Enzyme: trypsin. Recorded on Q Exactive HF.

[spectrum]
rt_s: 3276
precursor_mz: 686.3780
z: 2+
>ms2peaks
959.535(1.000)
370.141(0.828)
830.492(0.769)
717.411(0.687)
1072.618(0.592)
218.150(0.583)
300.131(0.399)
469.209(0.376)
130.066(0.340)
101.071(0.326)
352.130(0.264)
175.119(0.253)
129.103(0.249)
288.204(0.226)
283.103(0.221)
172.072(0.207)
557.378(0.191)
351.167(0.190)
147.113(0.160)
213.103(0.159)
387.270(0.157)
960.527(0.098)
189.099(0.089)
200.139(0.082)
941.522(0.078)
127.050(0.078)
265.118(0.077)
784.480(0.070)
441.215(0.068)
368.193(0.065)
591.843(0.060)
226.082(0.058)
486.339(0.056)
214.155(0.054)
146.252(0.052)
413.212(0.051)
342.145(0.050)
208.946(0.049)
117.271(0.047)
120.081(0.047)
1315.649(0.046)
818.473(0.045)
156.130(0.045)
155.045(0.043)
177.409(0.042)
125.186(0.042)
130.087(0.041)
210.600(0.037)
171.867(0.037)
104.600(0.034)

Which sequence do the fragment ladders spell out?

Precursor m/z 686.3780, charge 2+, neutral mass 1370.741 Da.

For the y series, read from the C-terminus and start from water plus a proton (19.018):
y1 175.119: +156.101 = R
y2 288.204: +113.085 = L/I
y3 387.270: +99.066 = V
y4 486.339: +99.069 = V
y5 557.378: +71.039 = A
y6 717.411: +160.033 = C(+57.02)
y7 830.492: +113.081 = L/I
y8 959.535: +129.043 = E
y9 1072.618: +113.083 = L/I
Mass difference, last y ion to MH+: 299.13 = an unassigned stretch

b ladder from the N-terminus, baseline proton = 1.007:
b2 172.072: +171.065 = perhaps G + N (order unknown)
b3 300.131: +128.059 = Q
b4 413.212: +113.081 = L/I

Partial sequence: [171.065 Da]QLELC[Carbamidomethyl]AVVLR. L is written for L/I.

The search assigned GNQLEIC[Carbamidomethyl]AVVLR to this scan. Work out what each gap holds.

Gap 171.065 -> GN (171.064)
Calculated mass 1370.734 Da; observed 1370.741 Da.

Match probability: 99%
Peak identities: 175.119 y1 | 288.204 y2 | 387.270 y3 | 486.339 y4 | 557.378 y5 | 717.411 y6 | 830.492 y7 | 959.535 y8 | 1072.618 y9 | 172.072 b2 | 300.131 b3 | 413.212 b4 | 941.522 y8-H2O | 591.843 y10-H2O 2+ | 155.045 b2-NH3 | 283.103 b3-NH3 | 101.071 imm(Q)